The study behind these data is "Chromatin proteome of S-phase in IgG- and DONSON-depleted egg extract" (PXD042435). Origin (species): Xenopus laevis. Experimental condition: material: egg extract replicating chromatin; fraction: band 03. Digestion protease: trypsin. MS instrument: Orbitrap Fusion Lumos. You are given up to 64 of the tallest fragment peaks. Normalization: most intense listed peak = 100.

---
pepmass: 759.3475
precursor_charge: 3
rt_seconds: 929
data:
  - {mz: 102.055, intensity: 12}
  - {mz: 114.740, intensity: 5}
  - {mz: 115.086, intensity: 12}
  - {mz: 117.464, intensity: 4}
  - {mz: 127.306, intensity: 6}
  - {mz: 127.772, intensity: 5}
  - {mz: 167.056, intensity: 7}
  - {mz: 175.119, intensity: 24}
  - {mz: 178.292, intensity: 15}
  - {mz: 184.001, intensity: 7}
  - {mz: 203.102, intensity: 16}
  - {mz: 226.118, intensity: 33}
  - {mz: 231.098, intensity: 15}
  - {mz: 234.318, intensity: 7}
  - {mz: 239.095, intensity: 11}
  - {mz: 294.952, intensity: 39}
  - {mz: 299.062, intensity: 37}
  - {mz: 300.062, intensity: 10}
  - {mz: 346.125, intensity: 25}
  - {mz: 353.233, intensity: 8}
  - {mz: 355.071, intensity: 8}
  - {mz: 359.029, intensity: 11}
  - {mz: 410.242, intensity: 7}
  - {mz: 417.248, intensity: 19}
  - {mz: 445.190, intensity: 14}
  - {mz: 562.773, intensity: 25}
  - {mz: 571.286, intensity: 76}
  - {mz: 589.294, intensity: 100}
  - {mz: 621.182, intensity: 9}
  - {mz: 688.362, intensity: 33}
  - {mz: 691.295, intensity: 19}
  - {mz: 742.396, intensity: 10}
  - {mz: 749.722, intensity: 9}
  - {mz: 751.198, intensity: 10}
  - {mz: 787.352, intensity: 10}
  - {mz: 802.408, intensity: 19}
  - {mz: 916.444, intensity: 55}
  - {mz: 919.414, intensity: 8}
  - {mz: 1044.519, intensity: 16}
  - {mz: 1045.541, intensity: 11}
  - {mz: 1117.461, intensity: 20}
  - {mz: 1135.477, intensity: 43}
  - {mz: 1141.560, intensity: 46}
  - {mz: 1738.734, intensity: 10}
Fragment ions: y1 175.119 | y3 417.248 | y5 589.294 | y6 688.362 | y7 802.408 | y8 916.444 | y9 1044.519 | y10 1141.560 | y10²⁺ 571.286 | b2 231.098 | b3 346.125 | b4 445.190 | b11 1135.477 | y10-NH3²⁺ 562.773 | b11-H2O 1117.461 | a2 203.102 | internal PQ 226.118 | immonium E 102.055
Assignment: TEDVKGDSSSEPQNNVGDLER (99%)
Elemental formula: C90H146N28O41
Calculated mass: 2275.0200 Da
Mass error: +0.3 ppm
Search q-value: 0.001
Source protein: Replication timing regulatory factor 1 S homeolog (rif1.S, I6N3H5)
Location: 1286-1306
Measured neutral mass: 2275.021 Da